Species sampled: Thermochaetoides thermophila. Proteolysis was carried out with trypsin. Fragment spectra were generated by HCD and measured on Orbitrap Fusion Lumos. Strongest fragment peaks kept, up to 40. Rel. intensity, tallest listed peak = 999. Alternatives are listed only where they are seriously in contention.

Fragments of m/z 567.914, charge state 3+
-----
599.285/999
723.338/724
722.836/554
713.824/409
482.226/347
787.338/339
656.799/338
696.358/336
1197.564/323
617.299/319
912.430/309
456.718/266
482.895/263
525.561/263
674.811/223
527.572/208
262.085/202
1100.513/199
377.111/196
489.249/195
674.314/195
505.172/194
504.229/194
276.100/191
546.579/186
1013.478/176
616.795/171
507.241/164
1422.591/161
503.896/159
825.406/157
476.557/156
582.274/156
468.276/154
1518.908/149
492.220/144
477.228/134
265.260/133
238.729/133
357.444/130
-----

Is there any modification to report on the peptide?
Yes, namely oxidation on M3.

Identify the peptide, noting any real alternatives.
1. GAM[Oxidation]NDPSTSEYEKEK (secure, 99%)

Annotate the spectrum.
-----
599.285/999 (y10^2)
723.338/724 (unassigned)
722.836/554 (unassigned)
713.824/409 (y12^2)
482.226/347 (unassigned)
787.338/339 (y13^2)
656.799/338 (y11^2)
696.358/336 (y5)
1197.564/323 (y10)
617.299/319 (unassigned)
912.430/309 (y7)
456.718/266 (y7^2)
482.895/263 (unassigned)
525.561/263 (unassigned)
674.811/223 (unassigned)
527.572/208 (unassigned)
262.085/202 (int. M[Oxidation]N)
1100.513/199 (y9)
377.111/196 (int. M[Oxidation]ND)
489.249/195 (unassigned)
674.314/195 (unassigned)
505.172/194 (b5)
504.229/194 (unassigned)
276.100/191 (b3)
546.579/186 (prec-CH4SO^3)
1013.478/176 (y8)
616.795/171 (unassigned)
507.241/164 (y8^2)
1422.591/161 (unassigned)
503.896/159 (unassigned)
825.406/157 (y6)
476.557/156 (unassigned)
582.274/156 (unassigned)
468.276/154 (unassigned)
1518.908/149 (unassigned)
492.220/144 (unassigned)
477.228/134 (unassigned)
265.260/133 (unassigned)
238.729/133 (unassigned)
357.444/130 (unassigned)
-----

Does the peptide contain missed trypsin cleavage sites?
1 (after K13).

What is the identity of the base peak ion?
That peak, m/z 599.285, is y10^2: the last 10 residues (PSTSEYEKEK), charge 2+.

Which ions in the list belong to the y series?
y5, y6, y7, y8, y9, y10, y11, y12 and y13.

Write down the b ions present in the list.
b3 and b5.